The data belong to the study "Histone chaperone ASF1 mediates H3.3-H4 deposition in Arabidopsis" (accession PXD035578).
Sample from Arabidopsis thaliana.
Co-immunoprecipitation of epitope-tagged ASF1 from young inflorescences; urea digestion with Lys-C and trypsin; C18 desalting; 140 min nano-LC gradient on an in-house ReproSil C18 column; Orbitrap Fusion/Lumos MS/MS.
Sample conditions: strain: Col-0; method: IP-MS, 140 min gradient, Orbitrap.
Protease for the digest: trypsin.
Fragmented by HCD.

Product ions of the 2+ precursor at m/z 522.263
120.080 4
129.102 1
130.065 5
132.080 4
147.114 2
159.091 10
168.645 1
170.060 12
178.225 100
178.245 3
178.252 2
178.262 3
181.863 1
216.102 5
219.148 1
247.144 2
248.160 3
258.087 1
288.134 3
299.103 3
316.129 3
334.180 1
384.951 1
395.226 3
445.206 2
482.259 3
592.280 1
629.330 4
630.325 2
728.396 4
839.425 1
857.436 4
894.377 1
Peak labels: 147.114 [y1] | 248.160 [y2] | 395.226 [y3] | 482.259 [y4] | 629.330 [y5] | 728.396 [y6] | 857.436 [y7] | 316.129 [b2] | 129.102 [y1-H2O] | 839.425 [y7-H2O] | 288.134 [a2] | 120.080 [imm(F)] | 159.091 [imm(W)]
Top candidate: WEVFSFTK
Reliability: 99%
Share of listed intensity explained: 23%